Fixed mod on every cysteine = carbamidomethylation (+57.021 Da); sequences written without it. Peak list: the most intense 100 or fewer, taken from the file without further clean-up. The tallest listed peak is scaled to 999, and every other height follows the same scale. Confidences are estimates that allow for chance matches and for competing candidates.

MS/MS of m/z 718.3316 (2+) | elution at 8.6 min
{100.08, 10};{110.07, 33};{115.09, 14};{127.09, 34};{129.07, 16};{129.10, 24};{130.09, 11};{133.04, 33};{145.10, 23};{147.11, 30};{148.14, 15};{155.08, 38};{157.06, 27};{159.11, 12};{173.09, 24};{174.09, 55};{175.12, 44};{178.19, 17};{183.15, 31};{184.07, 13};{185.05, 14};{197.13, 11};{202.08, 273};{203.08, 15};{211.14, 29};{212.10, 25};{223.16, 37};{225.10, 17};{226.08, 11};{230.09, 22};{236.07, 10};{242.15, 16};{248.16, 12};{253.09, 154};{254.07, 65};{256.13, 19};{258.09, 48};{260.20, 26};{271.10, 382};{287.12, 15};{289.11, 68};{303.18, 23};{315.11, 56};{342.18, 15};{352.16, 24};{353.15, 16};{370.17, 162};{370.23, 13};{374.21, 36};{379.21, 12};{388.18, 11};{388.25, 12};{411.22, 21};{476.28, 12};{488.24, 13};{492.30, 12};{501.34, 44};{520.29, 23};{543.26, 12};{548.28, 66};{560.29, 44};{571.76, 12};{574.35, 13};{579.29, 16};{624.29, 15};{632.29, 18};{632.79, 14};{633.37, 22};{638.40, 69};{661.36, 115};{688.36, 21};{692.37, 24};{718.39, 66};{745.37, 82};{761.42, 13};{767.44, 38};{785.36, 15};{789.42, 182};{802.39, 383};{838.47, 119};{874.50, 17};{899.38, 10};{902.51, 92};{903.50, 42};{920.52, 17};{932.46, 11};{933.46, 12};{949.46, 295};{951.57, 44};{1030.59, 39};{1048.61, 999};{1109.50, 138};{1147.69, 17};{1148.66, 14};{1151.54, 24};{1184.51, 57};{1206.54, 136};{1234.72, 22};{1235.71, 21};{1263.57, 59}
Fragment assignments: {"175.12": "y1 +R", "303.18": "y2 +Q", "374.21": "y3 +A", "560.29": "y4 +W", "688.36": "y5 +Q", "745.37": "y6 +G", "802.39": "y7 +G", "949.46": "y8 +F", "1109.50": "y9 +C", "1206.54": "y10 +P", "1263.57": "y11 +G", "632.29": "y11²⁺", "173.09": "b2 +AT", "543.26": "y4-NH3", "785.36": "y7-NH3", "155.08": "b2-H2O", "212.10": "b3-H2O", "145.10": "a2", "256.13": "int(TGP)", "315.11": "int(GPC)", "133.04": "immonium C(cam)"}
What it could be:
1. ATGPCFGGQWAQR (confidence 0.99)
Calculated mass: 1434.6463 Da
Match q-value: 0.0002
Order not fixed by the main ion series: A1-T2

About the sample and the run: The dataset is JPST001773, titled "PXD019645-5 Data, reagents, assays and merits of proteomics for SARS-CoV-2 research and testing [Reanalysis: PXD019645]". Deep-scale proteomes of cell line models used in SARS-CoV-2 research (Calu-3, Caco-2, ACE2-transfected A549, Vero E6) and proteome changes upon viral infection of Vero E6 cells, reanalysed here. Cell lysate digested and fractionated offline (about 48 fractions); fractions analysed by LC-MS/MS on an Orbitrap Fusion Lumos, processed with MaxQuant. The peptides result from digestion with trypsin. Recorded on Orbitrap Fusion Lumos.